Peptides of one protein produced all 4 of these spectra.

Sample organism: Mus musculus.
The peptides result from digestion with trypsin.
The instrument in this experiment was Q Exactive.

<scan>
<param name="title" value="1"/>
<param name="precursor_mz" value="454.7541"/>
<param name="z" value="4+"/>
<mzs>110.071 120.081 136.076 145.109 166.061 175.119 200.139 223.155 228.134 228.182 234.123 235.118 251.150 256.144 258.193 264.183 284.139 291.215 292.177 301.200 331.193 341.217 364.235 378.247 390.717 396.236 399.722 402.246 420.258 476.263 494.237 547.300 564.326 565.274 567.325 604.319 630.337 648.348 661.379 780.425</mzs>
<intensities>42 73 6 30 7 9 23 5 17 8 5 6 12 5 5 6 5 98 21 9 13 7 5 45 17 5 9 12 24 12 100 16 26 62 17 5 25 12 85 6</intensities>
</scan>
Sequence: [+144.1021]-FSDAINLIHPWSK[+144.1021]
Estimated confidence: 99%
Explained peaks: 110.071: immonium H; 120.081: immonium F; 145.109: intact tag; 200.139: IN-CO internal; 223.155: IH-CO internal; 228.134: IN internal; 235.118: HP internal; 251.150: IH internal; 256.144: PW-CO internal; 264.183: a1; 284.139: PW internal; 291.215: y1; 292.177: b1; 331.193: y4++; 341.217: INL internal; 364.235: LIH internal; 378.247: y2; 390.717: y5-H2O++; 399.722: y5++; 494.237: b3; 547.300: y3-NH3; 564.326: y3; 565.274: b4; 661.379: y4; 780.425: y5-H2O

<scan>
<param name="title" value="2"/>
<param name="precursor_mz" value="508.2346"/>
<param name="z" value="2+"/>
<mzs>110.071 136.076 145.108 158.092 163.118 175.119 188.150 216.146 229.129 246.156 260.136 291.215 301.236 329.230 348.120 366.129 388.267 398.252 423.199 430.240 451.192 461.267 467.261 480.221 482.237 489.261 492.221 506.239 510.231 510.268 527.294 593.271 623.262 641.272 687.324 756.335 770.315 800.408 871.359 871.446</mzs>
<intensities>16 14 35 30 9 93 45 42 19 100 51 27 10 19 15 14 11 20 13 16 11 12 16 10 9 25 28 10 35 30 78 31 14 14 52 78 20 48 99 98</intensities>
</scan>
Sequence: [+144.1021]-DYSMEAR
Estimated confidence: 99%
Explained peaks: 136.076: immonium Y; 145.108: intact tag; 158.092: y1-NH3; 175.119: y1; 229.129: y2-NH3; 246.156: y2; 260.136: b1; 348.120: SME internal; 423.199: b2; 482.237: a3; 492.221: b3-H2O; 506.239: y4; 510.231: b3; 593.271: y5; 623.262: b4-H2O; 641.272: b4; 756.335: y6; 770.315: b5

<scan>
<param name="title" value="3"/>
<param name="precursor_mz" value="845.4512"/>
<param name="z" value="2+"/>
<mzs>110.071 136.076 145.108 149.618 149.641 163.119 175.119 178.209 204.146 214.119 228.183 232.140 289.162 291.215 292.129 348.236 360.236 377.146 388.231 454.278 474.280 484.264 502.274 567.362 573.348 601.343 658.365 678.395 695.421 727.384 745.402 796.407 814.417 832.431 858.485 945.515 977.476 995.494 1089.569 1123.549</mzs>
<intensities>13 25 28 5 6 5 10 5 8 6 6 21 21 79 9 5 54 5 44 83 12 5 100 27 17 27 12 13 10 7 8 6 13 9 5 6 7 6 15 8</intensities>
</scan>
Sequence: [+144.1021]-SGVNVGSSYQIYK[+144.1021]
Estimated confidence: 99%
Explained peaks: 136.076: immonium Y; 145.108: intact tag; 204.146: a1; 214.119: VN internal; 232.140: b1; 289.162: b2; 291.215: y1; 292.129: YQ internal; 360.236: a3; 388.231: b3; 454.278: y2; 474.280: a4; 484.264: b4-H2O; 502.274: b4; 567.362: y3; 573.348: a5; 601.343: b5; 658.365: b6; 678.395: y4-NH3; 695.421: y4; 727.384: b7-H2O; 745.402: b7; 814.417: b8-H2O; 832.431: b8; 858.485: y5; 945.515: y6; 977.476: b9-H2O; 995.494: b9; 1089.569: y8; 1123.549: b10

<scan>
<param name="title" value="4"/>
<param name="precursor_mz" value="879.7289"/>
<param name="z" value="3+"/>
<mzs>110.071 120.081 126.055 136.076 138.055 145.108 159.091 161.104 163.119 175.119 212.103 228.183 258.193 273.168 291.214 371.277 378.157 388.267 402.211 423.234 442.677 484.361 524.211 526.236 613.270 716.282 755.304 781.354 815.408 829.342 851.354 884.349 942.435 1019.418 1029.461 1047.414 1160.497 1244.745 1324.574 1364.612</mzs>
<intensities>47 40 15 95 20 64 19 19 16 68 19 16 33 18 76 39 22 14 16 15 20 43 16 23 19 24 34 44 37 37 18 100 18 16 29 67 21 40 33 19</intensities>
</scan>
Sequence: [+144.1021]-HEDNDEYLLSTFSLSEGEHDR
Estimated confidence: 99%
Explained peaks: 110.071: immonium H; 120.081: immonium F; 136.076: immonium Y; 145.108: intact tag; 175.119: y1; 378.157: b5++; 442.677: b6++; 524.211: b7++; 526.236: b3; 613.270: y5; 755.304: b5; 829.342: y7; 884.349: b6; 942.435: y8; 1019.418: a7; 1029.461: y9; 1047.414: b7; 1160.497: b8; 1364.612: y12

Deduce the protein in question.
Tetratricopeptide repeat domain 39D (Ttc39d, Q0VF76).

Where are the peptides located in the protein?
HEDNDEYLLSTFSLSEGEHDR (7-27), FSDAINLIHPWSK (80-92), SGVNVGSSYQIYK (191-203), DYSMEAR (581-587).

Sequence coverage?
54 of 604 residues (9%).